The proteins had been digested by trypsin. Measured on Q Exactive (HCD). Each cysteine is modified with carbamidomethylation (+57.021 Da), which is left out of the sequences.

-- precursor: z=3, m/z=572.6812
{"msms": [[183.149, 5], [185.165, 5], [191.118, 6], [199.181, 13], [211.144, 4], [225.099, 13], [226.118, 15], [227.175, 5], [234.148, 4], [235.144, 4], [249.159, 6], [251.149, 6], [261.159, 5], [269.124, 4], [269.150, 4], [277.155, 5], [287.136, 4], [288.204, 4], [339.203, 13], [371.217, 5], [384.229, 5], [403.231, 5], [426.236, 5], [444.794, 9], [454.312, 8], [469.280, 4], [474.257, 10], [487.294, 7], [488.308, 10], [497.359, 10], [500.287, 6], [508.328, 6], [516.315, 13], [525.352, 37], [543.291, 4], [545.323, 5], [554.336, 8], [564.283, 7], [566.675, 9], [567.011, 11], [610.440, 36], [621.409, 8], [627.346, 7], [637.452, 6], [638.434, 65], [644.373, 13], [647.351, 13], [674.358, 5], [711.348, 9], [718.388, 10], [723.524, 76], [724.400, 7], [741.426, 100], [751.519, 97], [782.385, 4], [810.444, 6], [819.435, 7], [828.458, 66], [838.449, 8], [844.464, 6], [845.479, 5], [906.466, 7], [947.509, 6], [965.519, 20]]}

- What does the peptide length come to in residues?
  Length: 15 residues.

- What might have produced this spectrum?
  {"RLLAALLHSPQLVER": "confident"}

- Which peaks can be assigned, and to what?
  y3 (403.23), y4 (516.32), y5 (644.37), y6 (741.43), y6^2+ (371.22), y7 (828.46), y8 (965.52), b4 (454.31), b5 (525.35), b6 (638.43), b7 (751.52), b8^2+ (444.79), b9^2+ (488.31), y2-NH3 (287.14), y5-NH3 (627.35), y6-NH3 (724.40), y7-H2O (810.44), y8-H2O (947.51), y8-H2O^2+ (474.26), b5-NH3 (508.33), b6-NH3 (621.41), a5 (497.36), a6 (610.44), a7 (723.52), parent-H2O^3+ (566.68), parent-NH3^3+ (567.01), int. LL-CO (199.18), int. HS (225.10), int. PQ (226.12), int. LL (227.18), int. LH (251.15), int. PQL (339.20), int. SPQL (426.24)